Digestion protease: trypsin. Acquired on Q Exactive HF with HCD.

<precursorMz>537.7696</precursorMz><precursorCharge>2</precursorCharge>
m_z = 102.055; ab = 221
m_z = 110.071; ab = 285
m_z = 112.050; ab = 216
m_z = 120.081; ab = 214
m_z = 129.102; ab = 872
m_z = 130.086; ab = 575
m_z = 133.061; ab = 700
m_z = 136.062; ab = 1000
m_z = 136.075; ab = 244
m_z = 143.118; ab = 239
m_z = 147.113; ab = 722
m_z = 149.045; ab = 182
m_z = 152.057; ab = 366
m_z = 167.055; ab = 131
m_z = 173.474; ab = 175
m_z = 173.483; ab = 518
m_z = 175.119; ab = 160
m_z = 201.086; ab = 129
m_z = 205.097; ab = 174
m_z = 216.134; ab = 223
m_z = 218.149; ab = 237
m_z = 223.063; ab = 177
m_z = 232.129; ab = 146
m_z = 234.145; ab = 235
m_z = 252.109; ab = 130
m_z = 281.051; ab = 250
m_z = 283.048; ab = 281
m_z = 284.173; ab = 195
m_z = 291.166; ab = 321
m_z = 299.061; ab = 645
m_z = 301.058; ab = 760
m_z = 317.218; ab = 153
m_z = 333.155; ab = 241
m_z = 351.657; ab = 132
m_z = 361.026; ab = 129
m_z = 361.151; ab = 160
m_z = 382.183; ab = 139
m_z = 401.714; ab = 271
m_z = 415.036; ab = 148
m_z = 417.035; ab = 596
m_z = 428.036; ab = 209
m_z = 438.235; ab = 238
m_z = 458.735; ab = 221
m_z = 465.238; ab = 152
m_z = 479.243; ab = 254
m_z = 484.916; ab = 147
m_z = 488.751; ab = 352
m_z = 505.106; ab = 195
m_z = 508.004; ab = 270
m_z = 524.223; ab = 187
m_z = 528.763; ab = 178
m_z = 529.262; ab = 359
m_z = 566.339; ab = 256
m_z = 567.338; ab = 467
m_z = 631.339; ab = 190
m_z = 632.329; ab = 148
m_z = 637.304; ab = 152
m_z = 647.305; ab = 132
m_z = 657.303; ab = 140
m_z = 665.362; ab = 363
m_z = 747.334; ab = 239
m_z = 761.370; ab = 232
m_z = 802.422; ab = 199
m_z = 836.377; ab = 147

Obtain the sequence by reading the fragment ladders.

In neutral form, the 2+ precursor at m/z 537.7696 has a mass of 1073.525 Da.

From a start of water plus a proton (19.018), the y ions read from the C-terminal end:
y1 147.113: +128.095 = K
y2 234.145: +87.032 = S
y3 291.166: +57.021 = G
y4 438.235: +147.069 = F
y6 665.362: +227.127 = possibly A + R, or L/I + N, or Q + V (order not shown)
y7 802.422: +137.060 = H
From the last y ion to the intact peptide (MH+): 272.11 = an unresolved gap

For the b series, read from the N-terminus and start from a proton (1.007):
b? 524.223: +523.216 = an unresolved gap
b? 637.304: +113.081 = L/I

The complement of y 665.362 lies 114.05 from b 524.223: N

Partial sequence: [gap 272.11]HNLFGSK. Leu and Ile weigh the same, so both are written L.

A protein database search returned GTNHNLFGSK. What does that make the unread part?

The gap of 272.11 is GTN, calculated 272.112.
Its calculated mass is 1073.525 Da, and the precursor gives 1073.525.

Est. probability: 99%
Fragment assignments: {"Imm-H": 110.071, "Imm-F": 120.081, "y(1)-H2O": 129.102, "y(1)-NH3": 130.086, "y(1)": 147.113, "y(2)-H2O": 216.134, "y(2)": 234.145, "y(3)": 291.166, "y(7)++": 401.714, "y(4)": 438.235, "y(8)++": 458.735, "b(5)": 524.223, "precursor-H2O++": 528.763, "precursor-NH3++": 529.262, "b(6)": 637.304, "y(6)": 665.362, "y(7)": 802.422}